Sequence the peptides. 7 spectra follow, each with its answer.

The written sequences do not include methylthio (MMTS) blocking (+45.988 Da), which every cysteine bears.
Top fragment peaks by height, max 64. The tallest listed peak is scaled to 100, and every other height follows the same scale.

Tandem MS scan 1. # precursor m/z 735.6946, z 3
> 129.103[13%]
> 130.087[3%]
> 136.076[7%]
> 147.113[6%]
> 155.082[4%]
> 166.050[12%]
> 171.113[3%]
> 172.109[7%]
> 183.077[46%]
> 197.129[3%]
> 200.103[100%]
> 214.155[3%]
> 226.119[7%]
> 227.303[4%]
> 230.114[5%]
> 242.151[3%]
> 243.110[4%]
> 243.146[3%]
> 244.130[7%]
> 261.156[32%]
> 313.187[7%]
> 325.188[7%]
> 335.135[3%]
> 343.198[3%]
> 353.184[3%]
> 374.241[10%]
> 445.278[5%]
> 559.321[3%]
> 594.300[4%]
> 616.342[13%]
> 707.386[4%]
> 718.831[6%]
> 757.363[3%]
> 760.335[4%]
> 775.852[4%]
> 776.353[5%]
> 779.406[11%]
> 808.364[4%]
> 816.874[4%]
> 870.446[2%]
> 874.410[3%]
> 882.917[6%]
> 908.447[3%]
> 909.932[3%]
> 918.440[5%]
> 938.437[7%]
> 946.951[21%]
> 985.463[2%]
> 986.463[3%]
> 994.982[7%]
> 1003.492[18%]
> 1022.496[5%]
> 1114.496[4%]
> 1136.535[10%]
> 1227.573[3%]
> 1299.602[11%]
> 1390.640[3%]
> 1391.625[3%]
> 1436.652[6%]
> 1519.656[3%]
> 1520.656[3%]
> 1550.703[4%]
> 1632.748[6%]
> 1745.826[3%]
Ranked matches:
#1 AQLGATLNHYNNEYGNAINK (0.99)
Calculated monoisotopic mass: 2204.0610 Da | Explained intensity: 81% | Neutral mass: 2204.062 Da | Stretches of unproven order: A1-Q2, T6-L7
Peaks accounted for:
147.113,y1
261.156,y2
374.241,y3
445.278,y4
559.321,y5
616.342,y6
779.406,y7
908.447,y8
1022.496,y9
1136.535,y10
1299.602,y11
1436.652,y12
718.831,y12^2
1550.703,y13
775.852,y13^2
882.917,y15^2
918.440,y16^2
946.951,y17^2
1003.492,y18^2
200.103,b2
313.187,b3
129.103,y1-H2O
130.087,y1-NH3
243.146,y2-H2O
244.130,y2-NH3
874.410,y15-NH3^2
909.932,y16-NH3^2
938.437,y17-NH3^2
994.982,y18-NH3^2
183.077,b2-NH3
353.184,b4-NH3
172.109,a2
171.113,internal-LG
214.155,internal-QL-CO
230.114,internal-GAT
242.151,internal-QL
243.110,internal-GNA
335.135,internal-YGN
343.198,internal-LGAT
136.076,imm(Y)
776.353,y13^2 isotope

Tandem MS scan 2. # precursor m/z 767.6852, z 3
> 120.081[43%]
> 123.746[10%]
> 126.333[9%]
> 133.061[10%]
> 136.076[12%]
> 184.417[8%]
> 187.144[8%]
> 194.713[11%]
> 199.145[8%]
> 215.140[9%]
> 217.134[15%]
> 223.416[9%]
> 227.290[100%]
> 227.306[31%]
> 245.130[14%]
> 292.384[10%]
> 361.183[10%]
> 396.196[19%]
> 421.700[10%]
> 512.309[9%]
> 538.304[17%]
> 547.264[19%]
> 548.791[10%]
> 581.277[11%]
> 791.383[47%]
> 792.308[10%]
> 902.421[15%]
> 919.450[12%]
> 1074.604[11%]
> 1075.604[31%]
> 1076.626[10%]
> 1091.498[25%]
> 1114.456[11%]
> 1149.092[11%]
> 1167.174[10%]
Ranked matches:
#1 ASCPTTIVPFFGDQPFWGER (0.90)
Calculated monoisotopic mass: 2300.0394 Da | Explained intensity: 33% | Neutral mass: 2300.034 Da | Stretches of unproven order: A1-F11, G12-D13, P15-F16, G18-R20
Peaks accounted for:
361.183,y3
547.264,y4
791.383,y6
396.196,y6^2
919.450,y7
1091.498,y9
902.421,y7-NH3
512.309,internal-PTTIV
120.081,imm(F)

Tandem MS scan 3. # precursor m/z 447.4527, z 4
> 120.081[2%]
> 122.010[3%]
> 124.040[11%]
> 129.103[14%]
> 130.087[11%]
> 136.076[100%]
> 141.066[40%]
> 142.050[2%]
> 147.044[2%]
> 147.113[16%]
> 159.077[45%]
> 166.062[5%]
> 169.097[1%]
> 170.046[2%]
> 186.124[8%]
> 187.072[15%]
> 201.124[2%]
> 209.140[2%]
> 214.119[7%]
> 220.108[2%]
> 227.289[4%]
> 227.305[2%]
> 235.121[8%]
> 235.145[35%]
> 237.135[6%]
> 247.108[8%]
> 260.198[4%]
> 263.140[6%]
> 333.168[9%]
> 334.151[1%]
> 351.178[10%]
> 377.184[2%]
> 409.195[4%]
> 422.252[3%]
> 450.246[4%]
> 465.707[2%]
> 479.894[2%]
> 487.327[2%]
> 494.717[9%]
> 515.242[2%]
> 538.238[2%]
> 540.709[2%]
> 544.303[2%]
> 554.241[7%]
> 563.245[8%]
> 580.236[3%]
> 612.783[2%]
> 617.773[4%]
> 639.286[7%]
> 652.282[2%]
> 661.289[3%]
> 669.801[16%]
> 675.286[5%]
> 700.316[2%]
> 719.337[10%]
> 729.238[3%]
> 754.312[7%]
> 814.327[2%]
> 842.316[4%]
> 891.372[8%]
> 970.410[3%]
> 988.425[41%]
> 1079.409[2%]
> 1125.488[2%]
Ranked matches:
#1 GEYVNVHPHDTECLK (0.99)
Calculated monoisotopic mass: 1785.7814 Da | Explained intensity: 77% | Neutral mass: 1785.782 Da | Stretches of unproven order: G1-E2
Peaks accounted for:
147.113,y1
260.198,y2
409.195,y3
538.238,y4
639.286,y5
754.312,y6
891.372,y7
988.425,y8
494.717,y8^2
1125.488,y9
612.783,y10^2
669.801,y11^2
719.337,y12^2
479.894,y12^3
187.072,b2
563.245,b5
129.103,y1-H2O
130.087,y1-NH3
970.410,y8-H2O
554.241,y9-H2O^2
661.289,y11-NH3^2
159.077,a2
186.124,internal-VN-CO
209.140,internal-VH-CO
214.119,internal-VN
235.121,internal-HP
235.145,internal-YV-CO
237.135,internal-VH
263.140,internal-YV
351.178,internal-NVH
377.184,internal-YVN
450.246,internal-VNVH
580.236,internal-PHDTE
729.238,internal-PHDTEC
136.076,imm(Y)

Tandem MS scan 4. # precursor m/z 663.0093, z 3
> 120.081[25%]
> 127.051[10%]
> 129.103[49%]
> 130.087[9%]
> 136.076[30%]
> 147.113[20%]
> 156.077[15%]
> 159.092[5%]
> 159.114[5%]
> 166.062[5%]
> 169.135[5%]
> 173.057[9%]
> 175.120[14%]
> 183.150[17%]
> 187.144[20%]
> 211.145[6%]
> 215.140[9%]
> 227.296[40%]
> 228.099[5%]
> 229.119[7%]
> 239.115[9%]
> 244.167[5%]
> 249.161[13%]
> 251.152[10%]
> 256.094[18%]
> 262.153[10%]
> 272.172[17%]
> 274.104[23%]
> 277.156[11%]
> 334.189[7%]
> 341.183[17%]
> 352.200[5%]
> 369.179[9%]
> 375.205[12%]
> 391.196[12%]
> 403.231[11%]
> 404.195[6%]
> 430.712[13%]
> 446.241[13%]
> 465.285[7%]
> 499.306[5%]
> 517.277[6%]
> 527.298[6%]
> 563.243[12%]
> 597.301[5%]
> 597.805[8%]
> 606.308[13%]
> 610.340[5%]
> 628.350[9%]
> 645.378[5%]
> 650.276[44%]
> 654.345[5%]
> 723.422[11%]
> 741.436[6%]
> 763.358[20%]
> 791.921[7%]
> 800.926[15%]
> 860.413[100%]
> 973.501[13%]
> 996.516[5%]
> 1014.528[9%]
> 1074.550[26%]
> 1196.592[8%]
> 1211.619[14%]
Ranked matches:
#1 GDTIYIIHTLPLSGDESR (0.99)
Calculated monoisotopic mass: 1986.0058 Da | Explained intensity: 62% | Neutral mass: 1986.006 Da | Stretches of unproven order: G1-D2, Y5-I7, G14-D15
Peaks accounted for:
175.120,y1
262.153,y2
391.196,y3
563.243,y5
650.276,y6
763.358,y7
860.413,y8
430.712,y8^2
973.501,y9
1074.550,y10
1211.619,y11
606.308,y11^2
800.926,y14^2
173.057,b2
274.104,b3
1014.528,b9
597.301,y11-H2O^2
654.345,y12-NH3^2
791.921,y14-H2O^2
256.094,b3-H2O
369.179,b4-H2O
996.516,b9-H2O
183.150,internal-LP-CO
187.144,internal-TI-CO
211.145,internal-LP
215.140,internal-TI
239.115,internal-HT
249.161,internal-IY-CO
251.152,internal-IH
277.156,internal-IY
334.189,internal-IHT-H2O
352.200,internal-IHT
465.285,internal-IIHT
527.298,internal-YIIH
136.076,imm(Y)

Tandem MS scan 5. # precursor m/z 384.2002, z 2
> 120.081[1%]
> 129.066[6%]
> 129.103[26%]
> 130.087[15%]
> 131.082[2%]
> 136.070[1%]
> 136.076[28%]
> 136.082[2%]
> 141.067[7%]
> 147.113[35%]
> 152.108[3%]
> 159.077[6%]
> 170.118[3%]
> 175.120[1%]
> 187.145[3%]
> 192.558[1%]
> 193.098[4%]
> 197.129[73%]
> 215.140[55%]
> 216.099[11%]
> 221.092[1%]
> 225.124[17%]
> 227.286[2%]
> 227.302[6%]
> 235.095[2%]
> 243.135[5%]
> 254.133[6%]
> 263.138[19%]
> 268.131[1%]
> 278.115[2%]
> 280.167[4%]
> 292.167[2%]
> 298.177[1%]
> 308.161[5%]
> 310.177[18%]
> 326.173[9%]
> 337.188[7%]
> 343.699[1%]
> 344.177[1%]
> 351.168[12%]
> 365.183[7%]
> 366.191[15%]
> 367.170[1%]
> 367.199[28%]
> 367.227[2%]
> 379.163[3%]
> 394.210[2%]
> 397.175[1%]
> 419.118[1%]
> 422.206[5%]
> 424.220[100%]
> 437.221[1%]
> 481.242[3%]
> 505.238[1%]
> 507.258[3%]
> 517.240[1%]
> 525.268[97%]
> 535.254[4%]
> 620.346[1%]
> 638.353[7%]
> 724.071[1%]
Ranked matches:
#1 ELTGGYK (0.99)
Calculated monoisotopic mass: 766.3861 Da | Explained intensity: 74% | Neutral mass: 766.386 Da | Stretches of unproven order: none
Peaks accounted for:
147.113,y1
310.177,y2
367.199,y3
424.220,y4
525.268,y5
263.138,y5^2
638.353,y6
243.135,b2
129.103,y1-H2O
130.087,y1-NH3
292.167,y2-H2O
507.258,y5-H2O
254.133,y5-H2O^2
620.346,y6-H2O
225.124,b2-H2O
326.173,b3-H2O
215.140,a2
131.082,internal-TG-CO
141.067,internal-TG-H2O
159.077,internal-TG
193.098,internal-GY-CO
216.099,internal-TGG
221.092,internal-GY
278.115,internal-GGY
379.163,internal-TGGY
136.076,imm(Y)

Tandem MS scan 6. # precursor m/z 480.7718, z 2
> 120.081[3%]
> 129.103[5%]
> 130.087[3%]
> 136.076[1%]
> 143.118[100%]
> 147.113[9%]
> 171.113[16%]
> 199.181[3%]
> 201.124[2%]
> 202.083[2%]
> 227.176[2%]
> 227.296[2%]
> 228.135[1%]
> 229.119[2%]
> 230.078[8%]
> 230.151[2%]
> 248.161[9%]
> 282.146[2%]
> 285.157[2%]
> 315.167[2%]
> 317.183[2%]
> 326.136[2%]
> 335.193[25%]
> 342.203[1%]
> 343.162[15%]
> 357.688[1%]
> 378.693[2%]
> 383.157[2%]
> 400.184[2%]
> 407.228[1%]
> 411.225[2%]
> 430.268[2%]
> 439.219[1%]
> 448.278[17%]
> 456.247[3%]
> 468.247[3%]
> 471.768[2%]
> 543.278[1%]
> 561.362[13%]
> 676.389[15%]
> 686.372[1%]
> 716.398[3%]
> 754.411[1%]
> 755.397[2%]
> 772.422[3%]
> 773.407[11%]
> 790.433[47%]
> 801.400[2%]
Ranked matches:
#1 GLNDLLSTK (0.99)
Calculated monoisotopic mass: 959.5288 Da | Explained intensity: 91% | Neutral mass: 959.529 Da | Stretches of unproven order: G1-L2
Peaks accounted for:
147.113,y1
248.161,y2
335.193,y3
448.278,y4
561.362,y5
676.389,y6
790.433,y7
171.113,b2
285.157,b3
400.184,b4
129.103,y1-H2O
130.087,y1-NH3
230.151,y2-H2O
317.183,y3-H2O
430.268,y4-H2O
772.422,y7-H2O
773.407,y7-NH3
383.157,b4-NH3
143.118,a2
471.768,prec-H2O^2
199.181,internal-LL-CO
201.124,internal-LS
202.083,internal-ND-CO
227.176,internal-LL
228.135,internal-LN
229.119,internal-DL
230.078,internal-ND
342.203,internal-DLL
343.162,internal-LND
456.247,internal-LNDL

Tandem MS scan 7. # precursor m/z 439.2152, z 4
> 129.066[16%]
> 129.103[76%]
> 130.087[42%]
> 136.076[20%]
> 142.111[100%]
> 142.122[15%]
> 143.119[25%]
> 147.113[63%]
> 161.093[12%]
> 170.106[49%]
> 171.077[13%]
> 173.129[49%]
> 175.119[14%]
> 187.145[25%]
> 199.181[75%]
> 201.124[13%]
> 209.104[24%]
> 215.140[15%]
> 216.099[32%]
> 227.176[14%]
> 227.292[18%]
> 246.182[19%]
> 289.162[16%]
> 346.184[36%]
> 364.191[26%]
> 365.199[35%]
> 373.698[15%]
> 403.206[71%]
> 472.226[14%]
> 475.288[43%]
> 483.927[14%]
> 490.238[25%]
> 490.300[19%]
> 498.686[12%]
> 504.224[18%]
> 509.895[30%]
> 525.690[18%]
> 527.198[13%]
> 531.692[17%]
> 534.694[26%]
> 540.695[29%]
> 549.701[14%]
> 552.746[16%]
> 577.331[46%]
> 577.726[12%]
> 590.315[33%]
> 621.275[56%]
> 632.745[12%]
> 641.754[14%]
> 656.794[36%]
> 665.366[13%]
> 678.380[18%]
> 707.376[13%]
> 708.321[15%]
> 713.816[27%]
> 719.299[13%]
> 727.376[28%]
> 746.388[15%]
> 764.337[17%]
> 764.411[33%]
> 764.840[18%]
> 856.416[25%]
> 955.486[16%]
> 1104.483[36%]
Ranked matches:
#1 LLTNAHCVEHDTQVK (0.99)
Calculated monoisotopic mass: 1752.8287 Da | Explained intensity: 40% | Neutral mass: 1752.832 Da | Stretches of unproven order: T12-Q13
Peaks accounted for:
147.113,y1
246.182,y2
475.288,y4
590.315,y5
727.376,y6
364.191,y6^2
856.416,y7
955.486,y8
1104.483,y9
552.746,y9^2
621.275,y10^2
656.794,y11^2
713.816,y12^2
764.337,y13^2
509.895,y13^3
227.176,b2
129.103,y1-H2O
130.087,y1-NH3
199.181,a2
764.840,y13^2 isotope

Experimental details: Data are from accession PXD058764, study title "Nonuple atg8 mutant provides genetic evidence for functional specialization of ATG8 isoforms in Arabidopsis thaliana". This one is from Arabidopsis thaliana. Conditions of this sample: strain: Col-0; material: seedlings, 7-day-old; extract: streptavidin pull-down of biotinylated proteins, on-bead trypsin digest. Digestion of the proteins employed trypsin. Setup: Orbitrap Exploris 480, HCD.